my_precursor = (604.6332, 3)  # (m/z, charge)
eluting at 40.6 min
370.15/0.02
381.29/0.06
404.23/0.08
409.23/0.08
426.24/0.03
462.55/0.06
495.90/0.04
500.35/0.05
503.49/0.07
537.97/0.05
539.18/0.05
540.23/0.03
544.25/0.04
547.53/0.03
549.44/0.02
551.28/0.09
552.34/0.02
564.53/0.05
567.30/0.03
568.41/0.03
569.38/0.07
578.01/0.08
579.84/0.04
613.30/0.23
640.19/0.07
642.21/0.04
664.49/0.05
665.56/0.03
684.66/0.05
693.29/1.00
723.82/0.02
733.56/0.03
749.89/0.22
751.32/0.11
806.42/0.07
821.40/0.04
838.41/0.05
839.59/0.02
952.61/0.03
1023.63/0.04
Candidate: EALIC(+57.02)PTC(+71.04)NVTIHNR 0.65; else none of these 0.35
Measured neutral mass: 1810.878 Da
Labelled peaks:
- 693.29: y11++
- 613.30: y10++
- 749.89: y12++
- 806.42: y13++
- 640.19: y5
- 426.24: y3

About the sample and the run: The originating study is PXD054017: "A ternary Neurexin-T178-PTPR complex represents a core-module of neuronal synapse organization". Species listed for the study: Mus musculus and Rattus norvegicus. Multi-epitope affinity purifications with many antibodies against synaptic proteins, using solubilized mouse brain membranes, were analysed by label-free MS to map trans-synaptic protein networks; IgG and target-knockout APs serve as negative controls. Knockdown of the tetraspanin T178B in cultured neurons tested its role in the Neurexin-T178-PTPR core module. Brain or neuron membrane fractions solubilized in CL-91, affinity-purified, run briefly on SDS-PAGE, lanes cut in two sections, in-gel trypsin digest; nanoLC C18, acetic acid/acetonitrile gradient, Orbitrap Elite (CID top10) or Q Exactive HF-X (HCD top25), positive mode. Conditions of this sample: material: brain membrane fraction; genotype: NRX3 knockout; treatment: affinity purification with anti-NRX3; method: Orbitrap Elite, CID top10. The protease here was trypsin. Fragmentation was carried out by CID. Fragment tolerance: 0.5 m/z.